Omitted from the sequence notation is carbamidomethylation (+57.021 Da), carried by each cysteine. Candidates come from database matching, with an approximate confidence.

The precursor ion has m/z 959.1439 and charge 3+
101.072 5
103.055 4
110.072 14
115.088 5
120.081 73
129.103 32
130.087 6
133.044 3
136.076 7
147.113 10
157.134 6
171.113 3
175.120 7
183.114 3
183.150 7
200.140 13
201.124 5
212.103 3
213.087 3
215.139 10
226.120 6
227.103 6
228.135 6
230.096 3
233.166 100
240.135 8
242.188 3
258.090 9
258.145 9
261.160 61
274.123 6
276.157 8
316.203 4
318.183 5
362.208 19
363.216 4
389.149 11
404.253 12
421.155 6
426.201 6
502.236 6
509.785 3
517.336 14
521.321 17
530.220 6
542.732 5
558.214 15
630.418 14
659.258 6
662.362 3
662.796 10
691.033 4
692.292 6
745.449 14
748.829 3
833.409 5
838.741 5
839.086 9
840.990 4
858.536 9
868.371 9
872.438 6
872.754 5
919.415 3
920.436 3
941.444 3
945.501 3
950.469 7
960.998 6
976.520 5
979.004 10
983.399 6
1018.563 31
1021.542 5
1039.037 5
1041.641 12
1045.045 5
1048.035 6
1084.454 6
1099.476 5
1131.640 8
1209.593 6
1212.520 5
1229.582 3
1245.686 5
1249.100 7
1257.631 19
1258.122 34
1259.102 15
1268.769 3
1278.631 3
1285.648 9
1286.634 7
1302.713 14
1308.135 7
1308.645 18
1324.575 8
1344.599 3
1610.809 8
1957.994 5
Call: FLTPCYHPNVDTQGNICLDILKEK - 99%
Modified residues: only the fixed ones | Chemical formula: C127H199N33O39S2 | Calculated mass: 2874.4044 Da | Precursor mass error: +1.9 ppm | Bond coverage: 16 of 23
Interpreted peaks:
147.113 → y1
276.157 → y2
404.253 → y3
517.336 → y4
630.418 → y5
745.449 → y6
858.536 → y7
1018.563 → y8
509.785 → y8^2
1131.640 → y9
1245.686 → y10
1302.713 → y11
979.004 → y17^2
838.741 → y21^3
1308.135 → y22^2
261.160 → b2
362.208 → b3
919.415 → b7
1229.582 → b10
1344.599 → b11
129.103 → y1-H2O
130.087 → y1-NH3
258.145 → y2-H2O
1039.037 → y18-NH3^2
1249.100 → y21-NH3^2
920.436 → b16-H2O^2
233.166 → a2
200.140 → internal NI-CO
212.103 → internal PN
215.139 → internal LT
228.135 → internal NI
230.096 → internal PC-CO
242.188 → internal LK
258.090 → internal PC
274.123 → internal IC
389.149 → internal CLD
421.155 → internal PCY
426.201 → internal PNVD
502.236 → internal ICLD
558.214 → internal PCYH
101.072 → imm(Q)
110.072 → imm(H)
120.081 → imm(F)
133.044 → imm(C(cam))
136.076 → imm(Y)
1308.645 → y22^2+i

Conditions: Sample from Homo sapiens. Experimental condition: material: cell line; strain: IOSE397. Proteins were digested with trypsin. Precursor fragmentation: HCD.